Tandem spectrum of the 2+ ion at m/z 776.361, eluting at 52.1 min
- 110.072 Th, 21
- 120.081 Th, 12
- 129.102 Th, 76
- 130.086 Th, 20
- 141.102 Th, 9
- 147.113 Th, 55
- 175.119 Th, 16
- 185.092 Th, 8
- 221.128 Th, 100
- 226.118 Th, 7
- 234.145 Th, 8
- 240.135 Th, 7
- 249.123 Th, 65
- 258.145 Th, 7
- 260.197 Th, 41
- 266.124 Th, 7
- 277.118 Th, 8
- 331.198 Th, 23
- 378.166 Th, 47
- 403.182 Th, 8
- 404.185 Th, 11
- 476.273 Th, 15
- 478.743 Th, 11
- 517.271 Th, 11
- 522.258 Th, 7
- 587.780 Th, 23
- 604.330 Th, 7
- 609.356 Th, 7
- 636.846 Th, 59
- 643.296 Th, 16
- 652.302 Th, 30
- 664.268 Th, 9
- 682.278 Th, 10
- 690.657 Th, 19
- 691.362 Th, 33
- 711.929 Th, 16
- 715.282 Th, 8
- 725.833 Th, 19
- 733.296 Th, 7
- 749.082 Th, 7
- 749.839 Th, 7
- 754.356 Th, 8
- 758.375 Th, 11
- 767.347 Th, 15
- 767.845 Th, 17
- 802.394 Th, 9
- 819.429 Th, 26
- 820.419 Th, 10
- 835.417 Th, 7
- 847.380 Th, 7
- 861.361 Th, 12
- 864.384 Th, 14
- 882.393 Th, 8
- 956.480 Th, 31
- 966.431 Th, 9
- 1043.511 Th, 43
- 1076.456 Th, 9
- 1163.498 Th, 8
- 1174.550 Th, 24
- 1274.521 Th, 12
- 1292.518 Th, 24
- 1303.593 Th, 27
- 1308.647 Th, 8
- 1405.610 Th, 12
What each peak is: 147.113 -> y1; 260.197 -> y2; 476.273 -> y4; 604.330 -> y5; 691.362 -> y6; 819.429 -> y7; 956.480 -> y8; 478.743 -> y8 2+; 1043.511 -> y9; 522.258 -> y9 2+; 1174.550 -> y10; 587.780 -> y10 2+; 1303.593 -> y11; 652.302 -> y11 2+; 725.833 -> y12 2+; 249.123 -> b2; 378.166 -> b3; 733.296 -> b6; 861.361 -> b7; 1076.456 -> b9; 1292.518 -> b11; 1405.610 -> b12; 129.102 -> y1-H2O; 130.086 -> y1-NH3; 802.394 -> y7-NH3; 643.296 -> y11-H2O 2+; 715.282 -> b6-H2O; 1274.521 -> b11-H2O; 221.128 -> a2; 767.347 -> parent-H2O 2+; 767.845 -> parent-NH3 2+; 266.124 -> int HQ; 277.118 -> int FE; 110.072 -> Imm-H; 120.081 -> Imm-F
Top hit: TFEMSHQSQSELK
Conf.: confident
Other contenders: none found
Modifications: none
Explained intensity: 72%
From protein: TBC1 domain family member 8 (TBC1D8, O95759)
Residues: 1124-1136

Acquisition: The study covers Homo sapiens and Mus musculus. The digesting enzyme was trypsin. Instrument | Q Exactive.